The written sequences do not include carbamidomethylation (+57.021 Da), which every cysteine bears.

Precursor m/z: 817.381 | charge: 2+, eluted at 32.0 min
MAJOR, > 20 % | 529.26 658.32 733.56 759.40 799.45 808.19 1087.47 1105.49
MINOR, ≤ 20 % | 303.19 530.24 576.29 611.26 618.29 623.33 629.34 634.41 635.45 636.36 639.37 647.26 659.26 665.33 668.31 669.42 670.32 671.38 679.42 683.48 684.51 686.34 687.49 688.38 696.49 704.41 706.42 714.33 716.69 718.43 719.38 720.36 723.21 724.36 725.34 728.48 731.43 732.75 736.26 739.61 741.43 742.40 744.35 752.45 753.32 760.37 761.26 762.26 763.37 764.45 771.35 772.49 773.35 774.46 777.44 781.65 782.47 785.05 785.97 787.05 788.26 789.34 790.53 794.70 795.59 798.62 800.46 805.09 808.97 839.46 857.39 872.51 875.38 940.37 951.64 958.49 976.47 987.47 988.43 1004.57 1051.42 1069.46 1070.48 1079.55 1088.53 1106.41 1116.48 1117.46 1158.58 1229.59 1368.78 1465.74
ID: STSELEDLTEPEQR (0.99)
Mods: none | Bond coverage: 8 of 13 | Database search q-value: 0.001 | Neutral mass: 1632.747 Da | Specificity: one end was not made by the enzyme
Peak identities:
ion	m/z
y2	303.19
y4	529.26
y4 13C	530.24
b6-H2O	629.34
b6	647.26
y5	658.32
y5 13C	659.26
y6-H2O	741.43
y6-NH3	742.40
b7-H2O	744.35
y6	759.40
y6 13C	760.37
b7	762.26
b7 13C	763.37
p-H2O 2+	808.19
b8-H2O	857.39
y7	872.51
b8	875.38
b9-H2O	958.49
b9	976.47
y8	987.47
y8 13C	988.43
b10-H2O	1087.47
b10-H2O 13C	1088.53
b10	1105.49
b10 13C	1106.41
y9	1116.48
y9 13C	1117.46
y10	1229.59

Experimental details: Recorded for this sample: run type: standard; material: synthetic tryptic peptide pool. Run on Orbitrap Fusion ETD, fragmented with CID. Fragment m/z values are accurate only to about 0.5. Material: synthetic peptides.